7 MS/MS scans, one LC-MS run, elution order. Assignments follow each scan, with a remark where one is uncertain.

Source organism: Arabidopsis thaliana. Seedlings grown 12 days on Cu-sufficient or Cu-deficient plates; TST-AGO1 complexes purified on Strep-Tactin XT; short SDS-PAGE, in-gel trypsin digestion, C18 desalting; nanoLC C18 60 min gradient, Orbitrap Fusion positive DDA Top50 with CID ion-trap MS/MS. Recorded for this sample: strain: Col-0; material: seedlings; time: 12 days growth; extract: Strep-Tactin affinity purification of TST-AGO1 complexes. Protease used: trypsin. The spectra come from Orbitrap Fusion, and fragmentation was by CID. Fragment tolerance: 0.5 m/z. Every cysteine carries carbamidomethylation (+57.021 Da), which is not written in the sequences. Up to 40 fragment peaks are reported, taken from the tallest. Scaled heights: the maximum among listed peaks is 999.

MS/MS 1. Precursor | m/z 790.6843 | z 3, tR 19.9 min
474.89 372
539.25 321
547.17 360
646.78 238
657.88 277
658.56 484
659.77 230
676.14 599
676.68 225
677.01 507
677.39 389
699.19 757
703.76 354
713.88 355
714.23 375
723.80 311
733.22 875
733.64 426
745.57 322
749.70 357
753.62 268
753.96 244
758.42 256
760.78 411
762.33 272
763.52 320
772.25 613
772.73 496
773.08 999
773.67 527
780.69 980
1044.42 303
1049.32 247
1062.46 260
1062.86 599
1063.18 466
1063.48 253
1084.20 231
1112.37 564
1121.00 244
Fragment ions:
539.25,b10 2+ or y10 2+
646.78,b12 2+ or y12 2+
676.14,y19 3+
763.52,y7
1062.86,b20 2+
1121.00,y21 2+
Proposed sequence: KQSSGEEDSEQSEGKTSDVDAR with an M+1 precursor
Confidence in the match: 0.70
Runners-up: other [0.30]
Neutral mass: 2369.031 Da (M+1 peak)

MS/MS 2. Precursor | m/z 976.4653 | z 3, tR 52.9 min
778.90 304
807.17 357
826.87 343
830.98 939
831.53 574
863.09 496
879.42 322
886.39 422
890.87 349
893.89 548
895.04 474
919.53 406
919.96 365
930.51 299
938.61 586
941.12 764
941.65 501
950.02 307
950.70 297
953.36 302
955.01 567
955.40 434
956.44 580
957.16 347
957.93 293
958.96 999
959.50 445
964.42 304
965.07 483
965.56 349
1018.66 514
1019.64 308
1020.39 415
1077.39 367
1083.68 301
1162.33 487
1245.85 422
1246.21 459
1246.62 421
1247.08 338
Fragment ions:
893.89,y17 2+
955.01,b17 2+
1018.66,y9
1019.64,y9 iso1
Proposed sequence: CRPILFHTDGPNAGDQEPFPMGSNIR with an M+1 precursor
Confidence in the match: 0.60
Runners-up: other [0.40]
Neutral mass: 2926.374 Da (M+1 peak)

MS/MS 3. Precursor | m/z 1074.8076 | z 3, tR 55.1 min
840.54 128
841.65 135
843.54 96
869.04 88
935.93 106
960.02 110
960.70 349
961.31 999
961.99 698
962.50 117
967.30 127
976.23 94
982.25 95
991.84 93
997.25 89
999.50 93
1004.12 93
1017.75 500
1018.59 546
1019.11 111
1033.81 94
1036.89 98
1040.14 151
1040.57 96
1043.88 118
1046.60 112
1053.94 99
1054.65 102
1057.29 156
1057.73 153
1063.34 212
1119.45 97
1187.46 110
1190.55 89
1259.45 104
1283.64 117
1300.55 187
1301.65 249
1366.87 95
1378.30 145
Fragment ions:
840.54,y16 2+
869.04,y17 2+
961.31,y19 2+
967.30,b9
1017.75,y20 2+
1187.46,b11
1300.55,b12
Proposed sequence: MSYSPQTGDGYLPSGPPPPSGYANAM[+15.9949]YEGGR with an M+2 precursor
Confidence in the match: 0.60
Runners-up: other [0.40]
Neutral mass: 3221.401 Da (M+2 peak)

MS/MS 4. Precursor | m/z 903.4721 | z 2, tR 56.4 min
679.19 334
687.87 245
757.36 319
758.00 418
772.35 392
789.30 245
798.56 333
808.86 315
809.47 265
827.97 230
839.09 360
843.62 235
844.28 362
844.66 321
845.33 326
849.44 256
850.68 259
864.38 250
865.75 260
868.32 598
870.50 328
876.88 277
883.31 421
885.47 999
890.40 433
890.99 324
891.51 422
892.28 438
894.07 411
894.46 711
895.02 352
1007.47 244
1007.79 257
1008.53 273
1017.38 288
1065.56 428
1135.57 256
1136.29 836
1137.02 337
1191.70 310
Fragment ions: none
Proposed sequence: none found
Neutral mass: 1804.930 Da

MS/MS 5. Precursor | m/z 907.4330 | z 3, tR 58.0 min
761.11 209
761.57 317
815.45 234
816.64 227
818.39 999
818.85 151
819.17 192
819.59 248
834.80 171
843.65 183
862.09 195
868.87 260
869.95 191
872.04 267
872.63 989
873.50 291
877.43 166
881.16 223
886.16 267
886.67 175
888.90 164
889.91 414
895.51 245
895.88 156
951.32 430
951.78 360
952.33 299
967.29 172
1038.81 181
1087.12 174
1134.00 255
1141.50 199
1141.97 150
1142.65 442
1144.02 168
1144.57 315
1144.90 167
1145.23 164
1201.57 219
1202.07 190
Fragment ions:
818.39,y8
951.32,b20 2+
967.29,b10
1087.12,b23 2+
1144.57,b24 2+
1201.57,y13
Proposed sequence: SPTPETEGPAPFSYGIGGGVPSSDVSAR with an M+1 precursor
Confidence in the match: 0.60
Runners-up: other [0.40]
Neutral mass: 2719.277 Da (M+1 peak)

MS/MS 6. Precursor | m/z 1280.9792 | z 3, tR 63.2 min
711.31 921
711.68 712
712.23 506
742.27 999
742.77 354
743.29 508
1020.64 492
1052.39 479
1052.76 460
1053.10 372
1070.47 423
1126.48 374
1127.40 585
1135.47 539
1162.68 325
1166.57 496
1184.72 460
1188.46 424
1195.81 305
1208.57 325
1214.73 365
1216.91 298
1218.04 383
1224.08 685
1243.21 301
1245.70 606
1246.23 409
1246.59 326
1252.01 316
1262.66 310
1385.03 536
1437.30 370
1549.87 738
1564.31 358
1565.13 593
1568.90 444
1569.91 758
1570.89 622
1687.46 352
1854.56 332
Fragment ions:
711.31,y7
742.27,b7
1070.47,y10
1135.47,b23 2+
1184.72,y11
1385.03,b28 2+
1564.31,b31 2+
1568.90,y15
Proposed sequence: LDPTDVTPPPPQPIPTGAAATTMPAESNPYVSPSPAPR with an M+3 precursor
Confidence in the match: 0.60
Runners-up: other [0.40]
Neutral mass: 3839.916 Da (M+3 peak)

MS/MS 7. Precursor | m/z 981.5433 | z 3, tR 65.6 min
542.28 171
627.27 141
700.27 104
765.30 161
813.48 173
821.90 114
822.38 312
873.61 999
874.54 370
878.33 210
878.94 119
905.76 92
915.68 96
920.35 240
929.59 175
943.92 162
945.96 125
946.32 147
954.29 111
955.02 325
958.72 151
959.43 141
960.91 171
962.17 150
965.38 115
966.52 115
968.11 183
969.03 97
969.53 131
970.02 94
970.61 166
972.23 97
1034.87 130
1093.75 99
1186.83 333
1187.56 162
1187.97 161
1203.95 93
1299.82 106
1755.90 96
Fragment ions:
542.28,y5
627.27,b5
765.30,b14 2+
813.48,b7
822.38,b15 2+
873.61,y8
874.54,y8 iso1
878.33,b16 2+
943.92,y26 3+
1186.83,y11
1299.82,y12
1755.90,b16
Proposed sequence: ILREDGEPVGYNDALITVLPSFPGIKK with an M+1 precursor
Confidence in the match: 0.90
Elemental formula: C135H217N33O40; Monoisotopic mass: 2940.5961 Da; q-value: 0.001; Neutral mass: 2941.608 Da (M+1 peak); Order not fixed by the main ion series: L2-D5, G6-E7, P8-A14, T17-L19, P20-F22, P23-K27